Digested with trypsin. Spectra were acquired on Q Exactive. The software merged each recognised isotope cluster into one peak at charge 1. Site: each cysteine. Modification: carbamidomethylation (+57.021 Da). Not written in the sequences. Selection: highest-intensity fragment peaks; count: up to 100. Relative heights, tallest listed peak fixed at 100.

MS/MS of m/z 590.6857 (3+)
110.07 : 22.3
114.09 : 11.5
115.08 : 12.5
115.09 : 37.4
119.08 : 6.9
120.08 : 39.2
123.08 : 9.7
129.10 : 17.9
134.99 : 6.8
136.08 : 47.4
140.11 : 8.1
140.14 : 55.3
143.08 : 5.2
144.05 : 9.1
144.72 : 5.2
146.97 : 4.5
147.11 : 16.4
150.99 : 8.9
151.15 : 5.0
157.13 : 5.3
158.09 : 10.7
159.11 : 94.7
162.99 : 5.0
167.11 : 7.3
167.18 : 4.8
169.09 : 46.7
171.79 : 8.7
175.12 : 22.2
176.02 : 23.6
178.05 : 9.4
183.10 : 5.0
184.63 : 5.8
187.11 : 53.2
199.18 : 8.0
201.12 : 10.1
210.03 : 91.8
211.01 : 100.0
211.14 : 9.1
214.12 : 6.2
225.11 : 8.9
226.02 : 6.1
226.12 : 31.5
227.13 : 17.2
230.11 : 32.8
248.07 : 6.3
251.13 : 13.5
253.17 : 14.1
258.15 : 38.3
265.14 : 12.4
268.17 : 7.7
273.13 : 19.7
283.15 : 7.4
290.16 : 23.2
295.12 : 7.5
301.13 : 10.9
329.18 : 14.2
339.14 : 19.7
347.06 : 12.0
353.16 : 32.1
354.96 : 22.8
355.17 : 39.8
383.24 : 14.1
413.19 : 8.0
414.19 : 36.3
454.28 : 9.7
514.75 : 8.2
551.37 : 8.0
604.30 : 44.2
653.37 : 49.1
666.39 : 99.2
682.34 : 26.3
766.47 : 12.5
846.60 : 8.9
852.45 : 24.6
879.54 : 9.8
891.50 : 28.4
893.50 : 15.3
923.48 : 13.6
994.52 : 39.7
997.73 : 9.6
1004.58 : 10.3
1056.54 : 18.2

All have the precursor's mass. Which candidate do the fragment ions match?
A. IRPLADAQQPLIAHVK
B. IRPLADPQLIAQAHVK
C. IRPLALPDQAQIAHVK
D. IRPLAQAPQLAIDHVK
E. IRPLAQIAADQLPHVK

(B)

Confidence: 0.99
Peak identities: [(666.39, "b6+"), (653.37, "y6+"), (891.50, "b8+"), (110.07, "imm. H"), (175.12, "b3-H2O++"), (129.10, "y1-H2O+"), (147.11, "y1+"), (253.17, "b2-NH3+"), (383.24, "y3+"), (766.47, "y7+"), (1004.58, "b9+"), (879.54, "y8+"), (454.28, "y4+"), (551.37, "b5+"), (283.15, "y5-NH3++")]